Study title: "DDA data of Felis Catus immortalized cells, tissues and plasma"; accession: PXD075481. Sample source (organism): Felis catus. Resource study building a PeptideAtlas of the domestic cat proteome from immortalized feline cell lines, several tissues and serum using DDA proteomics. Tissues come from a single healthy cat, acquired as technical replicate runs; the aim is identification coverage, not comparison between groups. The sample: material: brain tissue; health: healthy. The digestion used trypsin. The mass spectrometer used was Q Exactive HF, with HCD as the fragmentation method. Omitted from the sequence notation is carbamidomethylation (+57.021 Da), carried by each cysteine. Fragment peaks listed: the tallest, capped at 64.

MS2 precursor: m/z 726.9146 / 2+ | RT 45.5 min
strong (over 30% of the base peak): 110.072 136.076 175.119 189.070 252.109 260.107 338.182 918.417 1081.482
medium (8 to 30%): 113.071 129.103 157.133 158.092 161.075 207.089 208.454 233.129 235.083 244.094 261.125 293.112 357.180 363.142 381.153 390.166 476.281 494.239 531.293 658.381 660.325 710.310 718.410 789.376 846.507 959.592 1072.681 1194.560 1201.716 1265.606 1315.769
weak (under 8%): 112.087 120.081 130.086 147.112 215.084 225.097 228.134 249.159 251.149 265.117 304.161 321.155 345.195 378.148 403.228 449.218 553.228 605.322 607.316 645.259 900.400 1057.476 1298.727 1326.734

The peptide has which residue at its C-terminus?
R (arginine).

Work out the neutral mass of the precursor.
1451.815 Da; that is (m/z − 1.00728) times 2.

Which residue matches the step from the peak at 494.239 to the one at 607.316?
gap=113.077; residue=leucine or isoleucine (L/I); residue mass=113.084

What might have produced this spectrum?
HNEIIKLETSIR (prob. 0.99)

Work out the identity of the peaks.
y1 = 175.119 | y4 = 476.281 | y5 = 605.322 | y6 = 718.410 | y7 = 846.507 | y8 = 959.592 | y9 = 1072.681 | y10 = 1201.716 | y11 = 1315.769 | y11(2+) = 658.381 | b2 = 252.109 | b3 = 381.153 | b4 = 494.239 | b5 = 607.316 | y1-17 = 158.092 | y11-17 = 1298.727 | b2-17 = 235.083 | b3-18 = 363.142 | b9-17(2+) = 531.293 | internal-NEI = 357.180 | H immonium = 110.072 | R-17 immonium = 112.087
Further peaks fit a co-eluting peptide: GMALYEEEQVER (2+), giving b2 = 189.070 | b3 = 260.107 | y2 = 304.161 | y3 = 403.228 | y6 = 789.376 | y7 = 918.417 | y8 = 1081.482 | y9 = 1194.560 | y10 = 1265.606